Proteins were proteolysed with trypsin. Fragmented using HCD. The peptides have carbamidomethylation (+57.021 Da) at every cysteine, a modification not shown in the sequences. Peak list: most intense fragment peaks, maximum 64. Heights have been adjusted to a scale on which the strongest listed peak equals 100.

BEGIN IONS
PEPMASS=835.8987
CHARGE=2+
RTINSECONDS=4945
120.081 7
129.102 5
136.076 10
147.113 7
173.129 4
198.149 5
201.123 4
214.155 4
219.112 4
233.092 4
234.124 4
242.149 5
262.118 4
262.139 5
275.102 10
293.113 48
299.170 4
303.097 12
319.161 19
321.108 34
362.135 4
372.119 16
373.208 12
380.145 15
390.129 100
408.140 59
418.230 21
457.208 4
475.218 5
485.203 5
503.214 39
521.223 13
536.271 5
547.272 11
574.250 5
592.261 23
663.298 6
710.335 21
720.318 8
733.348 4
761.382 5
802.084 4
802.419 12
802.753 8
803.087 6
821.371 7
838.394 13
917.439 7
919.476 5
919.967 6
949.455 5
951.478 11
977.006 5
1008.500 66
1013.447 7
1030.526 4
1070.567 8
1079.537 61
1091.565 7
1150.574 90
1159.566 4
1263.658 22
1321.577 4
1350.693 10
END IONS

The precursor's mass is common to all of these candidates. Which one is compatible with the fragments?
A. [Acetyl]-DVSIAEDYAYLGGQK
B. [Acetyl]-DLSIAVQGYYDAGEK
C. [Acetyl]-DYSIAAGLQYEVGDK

[Acetyl]-DYSIAAGLQYEVGDK, labeled C.

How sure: 99%
Annotated peaks: 390.129 (b3-H2O) | 1150.574 (y11) | 1008.500 (y9) | 1079.537 (y10) | 408.140 (b3) | 293.113 (a2) | 503.214 (b4-H2O) | 321.108 (b2) | 592.261 (b5) | 1263.658 (y12) | 710.335 (y6) | 418.230 (y4) | 319.161 (y3) | 380.145 (a3) | 838.394 (y7) | 521.223 (b4) | 303.097 (b2-H2O) | 547.272 (y5) | 951.478 (y8) | 136.076 (imm(Y)) | 1350.693 (y13) | 720.318 (b7) | 147.113 (y1) | 821.371 (y7-NH3) | 663.298 (b6) | 574.250 (b5-H2O) | 262.139 (y2) | 242.149 (internal LQ) | 129.102 (y1-H2O) | 299.170 (internal GLQ) | 214.155 (internal LQ-CO) | 173.129 (internal SI-CO) | 201.123 (internal SI)